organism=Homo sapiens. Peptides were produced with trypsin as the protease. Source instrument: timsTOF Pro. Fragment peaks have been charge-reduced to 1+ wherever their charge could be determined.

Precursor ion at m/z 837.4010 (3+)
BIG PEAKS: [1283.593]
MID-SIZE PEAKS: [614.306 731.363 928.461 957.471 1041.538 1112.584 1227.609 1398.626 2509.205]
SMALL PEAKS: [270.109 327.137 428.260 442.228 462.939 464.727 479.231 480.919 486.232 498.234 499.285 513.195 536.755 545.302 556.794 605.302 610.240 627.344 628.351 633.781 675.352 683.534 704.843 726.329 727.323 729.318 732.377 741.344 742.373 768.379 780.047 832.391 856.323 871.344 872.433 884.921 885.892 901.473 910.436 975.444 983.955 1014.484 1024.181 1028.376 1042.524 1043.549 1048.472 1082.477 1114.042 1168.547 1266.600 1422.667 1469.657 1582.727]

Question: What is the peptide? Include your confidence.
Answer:
1) KIDAAQN(+0.98)WLADPN(+0.98)GGPEGEEQIR (prob. 95%)

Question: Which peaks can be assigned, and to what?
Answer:
y12 1283.593
b11 1227.609
b9 1041.538
y8 957.471
b11++ 614.306
b8 928.461
b10 1112.584
y13 1398.626
y6 731.363
y15 1582.727
b8++ 464.727
y14 1469.657
y14-H2O++ 726.329
y8++ 479.231
y9 1014.484
b10++ 556.794
y4 545.302
y12-NH3++ 633.781
b7 742.373
y16++ 884.921
b6 627.344
b11-H2O++ 605.302
b13-NH3 1422.667
b8-H2O 910.436
int(PN(+0.98)G) 270.109
b5 499.285
b22++ 1168.547